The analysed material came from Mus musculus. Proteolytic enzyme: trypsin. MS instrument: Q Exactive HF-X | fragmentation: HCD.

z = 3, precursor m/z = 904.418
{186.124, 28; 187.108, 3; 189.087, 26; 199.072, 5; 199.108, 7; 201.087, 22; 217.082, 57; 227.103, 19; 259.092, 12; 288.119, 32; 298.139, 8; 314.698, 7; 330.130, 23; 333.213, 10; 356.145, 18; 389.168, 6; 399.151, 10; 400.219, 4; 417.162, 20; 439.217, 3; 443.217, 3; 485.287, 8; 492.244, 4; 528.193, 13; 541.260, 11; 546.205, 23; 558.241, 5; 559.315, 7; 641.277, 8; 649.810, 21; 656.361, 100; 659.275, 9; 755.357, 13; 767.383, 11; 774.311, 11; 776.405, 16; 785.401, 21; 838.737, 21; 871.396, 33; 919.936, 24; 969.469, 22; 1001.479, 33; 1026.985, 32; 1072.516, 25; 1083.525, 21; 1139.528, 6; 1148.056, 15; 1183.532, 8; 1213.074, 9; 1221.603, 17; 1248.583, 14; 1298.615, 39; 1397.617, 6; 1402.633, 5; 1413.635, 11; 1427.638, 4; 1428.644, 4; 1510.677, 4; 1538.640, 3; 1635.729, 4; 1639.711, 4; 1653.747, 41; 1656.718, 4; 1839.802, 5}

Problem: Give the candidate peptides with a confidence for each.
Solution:
1. SEAEEIDVGKPEEPEASEEPPESVK (99%)

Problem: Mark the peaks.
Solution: y3 333.213 | y6 656.361 | y7 785.401 | y9 1001.479 | y10 1072.516 | y12 1298.615 | y12(2+) 649.810 | y15 1653.747 | y17(2+) 919.936 | y18(2+) 969.469 | y19(2+) 1026.985 | y20(2+) 1083.525 | y21(2+) 1148.056 | b2 217.082 | b3 288.119 | b4 417.162 | b5 546.205 | b7 774.311 | b13 1413.635 | y15-H2O 1635.729 | y21-NH3(2+) 1139.528 | b2-H2O 199.072 | b4-H2O 399.151 | b5-H2O 528.193 | b6-H2O 641.277 | a2 189.087 | a4 389.168 | int. GK 186.124 | int. SV 187.108 | int. PE-CO 199.108 | int. EA 201.087 | int. PE 227.103 | int. EE 259.092 | int. PEA 298.139 | int. EAE 330.130 | int. PEE 356.145 | int. DVGK 400.219 | int. AEEI 443.217